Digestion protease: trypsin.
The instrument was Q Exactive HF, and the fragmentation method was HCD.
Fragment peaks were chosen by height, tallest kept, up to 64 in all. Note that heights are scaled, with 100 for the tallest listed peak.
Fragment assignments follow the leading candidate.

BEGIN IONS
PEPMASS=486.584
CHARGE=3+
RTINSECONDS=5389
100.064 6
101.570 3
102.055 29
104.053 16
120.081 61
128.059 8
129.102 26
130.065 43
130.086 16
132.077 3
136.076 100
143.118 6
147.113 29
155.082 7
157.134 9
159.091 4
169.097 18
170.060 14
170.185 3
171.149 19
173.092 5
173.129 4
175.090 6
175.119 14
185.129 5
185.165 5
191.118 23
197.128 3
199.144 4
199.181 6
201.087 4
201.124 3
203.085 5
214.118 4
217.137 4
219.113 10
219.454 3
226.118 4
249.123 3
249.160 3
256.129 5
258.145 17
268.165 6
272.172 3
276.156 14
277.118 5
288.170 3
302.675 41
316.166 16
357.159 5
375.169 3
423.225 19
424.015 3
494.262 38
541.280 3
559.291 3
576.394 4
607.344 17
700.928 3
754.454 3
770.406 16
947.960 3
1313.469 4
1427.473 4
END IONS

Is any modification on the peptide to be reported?
No, none.

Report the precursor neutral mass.
Subtract 1.00728 from the m/z and multiply the result by 3: 1456.730 Da.

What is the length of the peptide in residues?
Its length is 13 residues.

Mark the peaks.
102.055 immonium E, 104.053 immonium M, 120.081 immonium F, 129.102 y(1)-H2O, 130.086 y(1)-NH3, 136.076 immonium Y, 147.113 y(1), 155.082 int TA-H2O, 157.134 int AL-CO, 173.092 int TA, 175.090 a(2), 185.129 int AL, 191.118 int AF-CO, 201.087 int AE, 203.085 b(2), 219.113 int AF, 249.123 int FE-CO, 258.145 y(2)-H2O, 276.156 y(2), 277.118 int FE, 288.170 a(3), 316.166 b(3), 423.225 y(3), 494.262 y(4), 541.280 b(6)-H2O, 559.291 b(6), 607.344 y(5), 770.406 y(6)

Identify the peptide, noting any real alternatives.
MALTAAEYLAFEK
Conf.: 0.99
Next best: -

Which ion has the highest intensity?
Peak at m/z 136.076, assigned immonium Y: the immonium ion of tyrosine.